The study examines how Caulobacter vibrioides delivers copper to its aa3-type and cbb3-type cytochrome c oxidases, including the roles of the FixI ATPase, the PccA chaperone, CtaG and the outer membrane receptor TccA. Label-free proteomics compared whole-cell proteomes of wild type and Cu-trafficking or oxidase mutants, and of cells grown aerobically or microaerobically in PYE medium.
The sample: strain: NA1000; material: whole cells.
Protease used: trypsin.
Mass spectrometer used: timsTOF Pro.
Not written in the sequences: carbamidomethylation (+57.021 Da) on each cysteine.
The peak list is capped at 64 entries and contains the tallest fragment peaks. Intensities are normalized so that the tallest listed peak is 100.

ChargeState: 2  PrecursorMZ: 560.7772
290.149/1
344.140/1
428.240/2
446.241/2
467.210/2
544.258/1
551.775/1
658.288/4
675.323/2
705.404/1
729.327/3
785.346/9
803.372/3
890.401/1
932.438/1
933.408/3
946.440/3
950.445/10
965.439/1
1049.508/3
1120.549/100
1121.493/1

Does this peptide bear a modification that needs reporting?
Modifications to report: none.

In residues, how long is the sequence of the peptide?
Its length is 11 residues.

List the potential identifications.
AVFGAGGDRDR
Probability: 99%
Close rivals: none

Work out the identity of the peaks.
  290.15 y2 +DR
  803.37 y8
  950.45 y9 +F
  1049.51 y10 +V
  446.24 b5
  675.32 b8 +GGD
  946.44 b10 +RD
  428.24 y3-H2O
  658.29 y6-NH3
  729.33 y7-NH3
  932.44 y9-H2O
  933.41 y9-NH3
  467.21 y9-NH3^2
  551.78 prec-H2O^2
  1120.55 prec